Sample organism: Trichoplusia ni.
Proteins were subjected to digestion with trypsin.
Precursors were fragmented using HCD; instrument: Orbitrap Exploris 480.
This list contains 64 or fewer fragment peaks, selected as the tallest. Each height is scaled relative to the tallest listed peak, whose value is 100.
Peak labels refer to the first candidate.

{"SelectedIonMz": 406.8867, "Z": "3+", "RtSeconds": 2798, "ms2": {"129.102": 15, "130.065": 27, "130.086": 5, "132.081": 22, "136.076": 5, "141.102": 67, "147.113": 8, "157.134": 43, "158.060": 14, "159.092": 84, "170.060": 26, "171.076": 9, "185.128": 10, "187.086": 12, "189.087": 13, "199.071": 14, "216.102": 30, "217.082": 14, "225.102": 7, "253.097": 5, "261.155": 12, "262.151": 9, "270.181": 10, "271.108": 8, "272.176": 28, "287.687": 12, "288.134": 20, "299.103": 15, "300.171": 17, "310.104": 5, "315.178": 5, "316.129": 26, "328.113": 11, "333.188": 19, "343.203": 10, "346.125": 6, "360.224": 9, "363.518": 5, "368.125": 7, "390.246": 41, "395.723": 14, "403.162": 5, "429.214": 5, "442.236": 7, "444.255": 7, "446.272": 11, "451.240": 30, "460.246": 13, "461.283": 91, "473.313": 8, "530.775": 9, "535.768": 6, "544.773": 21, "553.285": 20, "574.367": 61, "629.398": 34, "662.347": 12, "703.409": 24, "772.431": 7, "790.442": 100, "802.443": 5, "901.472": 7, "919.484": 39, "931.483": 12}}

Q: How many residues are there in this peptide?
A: Length: 10 residues.

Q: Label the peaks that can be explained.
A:
790.442: y7
461.283: y4
159.092: imm. W
574.367: y5
157.134: LA-CO internal
390.246: y3
919.484: y8
451.240: y8-H2O^2+
272.176: a2
316.129: WE internal
703.409: y6
544.773: y9-NH3^2+
288.134: WE-CO internal
553.285: y9^2+
300.171: b2
129.102: y1-H2O
199.071: ES-H2O internal
217.082: ES internal
395.723: y7^2+
460.246: y8^2+
189.087: ES-CO internal
287.687: y5^2+
328.113: ESE-H2O internal
185.128: LA internal
343.203: y6-H2O^2+
147.113: y1
901.472: y8-H2O
772.431: y7-H2O
444.255: y4-NH3
346.125: ESE internal
315.178: ASR internal
403.162: WES internal
429.214: b3
130.086: y1-NH3

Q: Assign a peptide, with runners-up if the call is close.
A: IWESELASRK - 0.99

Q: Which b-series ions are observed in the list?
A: b2 and b3.

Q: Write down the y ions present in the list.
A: y1, y3, y4, y5, y6, y7, y8 and y9.